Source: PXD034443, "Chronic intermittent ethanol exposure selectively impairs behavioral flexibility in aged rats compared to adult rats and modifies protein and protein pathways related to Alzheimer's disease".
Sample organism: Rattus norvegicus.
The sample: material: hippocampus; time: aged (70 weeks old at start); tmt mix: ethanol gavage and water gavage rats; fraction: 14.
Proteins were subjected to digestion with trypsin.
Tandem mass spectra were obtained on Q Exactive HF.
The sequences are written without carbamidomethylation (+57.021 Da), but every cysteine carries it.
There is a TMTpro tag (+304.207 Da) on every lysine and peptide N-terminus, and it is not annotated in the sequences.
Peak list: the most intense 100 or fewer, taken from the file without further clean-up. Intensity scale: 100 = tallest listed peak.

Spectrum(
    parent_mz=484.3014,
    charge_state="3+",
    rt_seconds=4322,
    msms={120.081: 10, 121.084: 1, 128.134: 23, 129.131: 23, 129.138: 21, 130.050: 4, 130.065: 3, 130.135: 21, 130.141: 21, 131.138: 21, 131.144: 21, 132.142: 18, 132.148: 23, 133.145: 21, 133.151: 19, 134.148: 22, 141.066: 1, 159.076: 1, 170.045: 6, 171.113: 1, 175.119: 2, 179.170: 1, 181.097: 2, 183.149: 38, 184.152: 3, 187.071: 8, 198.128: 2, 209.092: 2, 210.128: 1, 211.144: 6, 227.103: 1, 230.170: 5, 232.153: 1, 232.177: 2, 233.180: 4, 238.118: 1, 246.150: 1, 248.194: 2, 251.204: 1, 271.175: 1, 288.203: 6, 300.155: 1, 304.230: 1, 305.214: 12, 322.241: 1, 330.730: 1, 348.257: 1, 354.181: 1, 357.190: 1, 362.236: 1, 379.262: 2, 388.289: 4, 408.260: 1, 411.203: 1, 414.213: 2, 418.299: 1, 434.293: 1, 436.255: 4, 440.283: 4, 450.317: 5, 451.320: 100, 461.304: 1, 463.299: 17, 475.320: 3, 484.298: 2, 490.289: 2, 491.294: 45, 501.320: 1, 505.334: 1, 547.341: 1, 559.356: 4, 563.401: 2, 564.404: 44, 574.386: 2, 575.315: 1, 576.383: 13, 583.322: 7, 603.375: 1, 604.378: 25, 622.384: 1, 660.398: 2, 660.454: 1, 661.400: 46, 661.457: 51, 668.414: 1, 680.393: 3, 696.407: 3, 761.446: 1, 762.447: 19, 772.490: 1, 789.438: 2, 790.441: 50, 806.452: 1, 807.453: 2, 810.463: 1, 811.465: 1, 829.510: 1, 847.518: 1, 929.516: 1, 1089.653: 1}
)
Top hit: WLGEPIK (confidence 99%)
Modified residues: only the fixed ones; Molecular formula: C57[13C]14H113N11[15N]4O16; Precursor neutral mass: 1449.882 Da
Explained peaks:
451.320 y1+
564.404 y2+
661.457 y3+
847.518 y5+
491.294 b1+
604.378 b2+
661.400 b3+
790.441 b4+
434.293 y1-NH3+
772.490 y4-H2O+
829.510 y5-H2O+
463.299 a1+
576.383 a2+
762.447 a4+
159.076 internal GE-CO
171.113 internal LG
183.149 internal PI-CO
187.071 internal GE
209.092 internal EP-H2O
211.144 internal PI
227.103 internal EP
300.155 internal LGE
305.214 tag ion
128.134 reporter ion
129.131 reporter ion
129.138 reporter ion
130.135 reporter ion
130.141 reporter ion
131.138 reporter ion
131.144 reporter ion
132.142 reporter ion
132.148 reporter ion
133.145 reporter ion
133.151 reporter ion
134.148 reporter ion
184.152 internal PI-CO isotope